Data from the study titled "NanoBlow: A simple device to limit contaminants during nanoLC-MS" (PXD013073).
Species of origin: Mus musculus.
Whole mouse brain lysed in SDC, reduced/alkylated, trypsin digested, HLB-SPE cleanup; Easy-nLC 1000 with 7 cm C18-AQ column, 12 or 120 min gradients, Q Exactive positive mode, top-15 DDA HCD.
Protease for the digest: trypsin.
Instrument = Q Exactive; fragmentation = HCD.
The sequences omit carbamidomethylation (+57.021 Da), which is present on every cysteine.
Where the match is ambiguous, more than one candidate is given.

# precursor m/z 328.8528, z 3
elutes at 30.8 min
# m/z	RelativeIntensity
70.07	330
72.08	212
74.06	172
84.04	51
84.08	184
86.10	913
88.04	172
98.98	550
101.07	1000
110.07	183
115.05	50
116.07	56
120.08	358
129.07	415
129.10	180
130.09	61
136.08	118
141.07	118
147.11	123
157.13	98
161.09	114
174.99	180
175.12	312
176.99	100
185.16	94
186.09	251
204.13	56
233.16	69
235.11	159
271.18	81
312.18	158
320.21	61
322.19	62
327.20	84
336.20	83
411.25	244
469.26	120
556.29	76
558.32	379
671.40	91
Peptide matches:
#1 GAGGALFVHR, 0.99
Monoisotopic mass: 983.5301 Da; Error: +6.6 ppm; Explained intensity: 58%; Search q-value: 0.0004; Precursor neutral mass: 983.537 Da; Cleavage: one end was not made by the enzyme; Order not shown by the fragments: G1-A2, G4-A5
Marked peaks: [(72.08, "imm V"), (86.10, "imm L/I"), (101.07, "a2"), (110.07, "imm H"), (115.05, "internal-GG"), (120.08, "imm F"), (129.07, "b2"), (175.12, "y1"), (186.09, "b3"), (312.18, "y2"), (336.20, "y5²⁺"), (411.25, "y3"), (556.29, "b7-H2O"), (558.32, "y4"), (671.40, "y5")]